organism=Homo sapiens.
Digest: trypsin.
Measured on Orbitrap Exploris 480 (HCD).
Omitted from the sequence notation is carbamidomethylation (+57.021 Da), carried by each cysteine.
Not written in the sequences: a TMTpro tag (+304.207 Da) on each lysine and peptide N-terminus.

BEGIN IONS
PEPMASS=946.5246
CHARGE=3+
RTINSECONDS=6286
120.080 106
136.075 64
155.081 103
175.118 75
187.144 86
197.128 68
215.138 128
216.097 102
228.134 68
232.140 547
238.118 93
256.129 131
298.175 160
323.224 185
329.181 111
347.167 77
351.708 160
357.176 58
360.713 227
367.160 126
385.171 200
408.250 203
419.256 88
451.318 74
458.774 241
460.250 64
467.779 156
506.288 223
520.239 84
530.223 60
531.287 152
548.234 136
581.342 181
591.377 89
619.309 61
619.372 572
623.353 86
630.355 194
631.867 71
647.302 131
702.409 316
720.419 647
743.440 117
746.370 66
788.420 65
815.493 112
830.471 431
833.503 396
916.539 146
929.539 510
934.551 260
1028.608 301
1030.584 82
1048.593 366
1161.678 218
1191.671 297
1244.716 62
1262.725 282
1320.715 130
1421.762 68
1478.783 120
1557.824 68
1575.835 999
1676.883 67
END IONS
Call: NSITLTNLTPGTEYVVSIVALN[Deamidated]GR
Conf.: confident
Chemical formula: C119[13C]7H210N30[15N]2O41
Precursor mass error: +0.5 ppm
Explained intensity: 81%
Bonds covered: 23 of 23
Protein: Fibronectin (FN1, P02751)
Organism: Homo sapiens
Residues the ladder does not order: none
Peak labels:
136.08 → immonium Y
155.08 → internal PG
175.12 → y1
187.14 → internal IT-CO
197.13 → internal IT-H2O
215.14 → internal IT
216.10 → internal TN
228.13 → internal NL
232.14 → y2
238.12 → internal TPG-H2O
256.13 → internal TPG
329.18 → internal LTN
347.17 → y3
357.18 → internal TPGT
385.17 → internal PGTE
419.26 → b1
460.25 → y4
506.29 → b2
531.29 → y5
548.23 → internal PGTEY
591.38 → a3
619.37 → b3
630.36 → y6
647.30 → internal PGTEYV
702.41 → b4-H2O
720.42 → b4
743.44 → y7
788.42 → y15(2+)
815.49 → b5-H2O
830.47 → y8
833.50 → b5
916.54 → b6-H2O
929.54 → y9
934.55 → b6
1028.61 → y10
1030.58 → b7-H2O
1048.59 → b7
1161.68 → b8
1191.67 → y11
1244.72 → b9-H2O
1262.73 → b9
1320.72 → y12
1421.76 → y13
1478.78 → y14
1557.82 → y15-H2O
1575.84 → y15
1676.88 → y16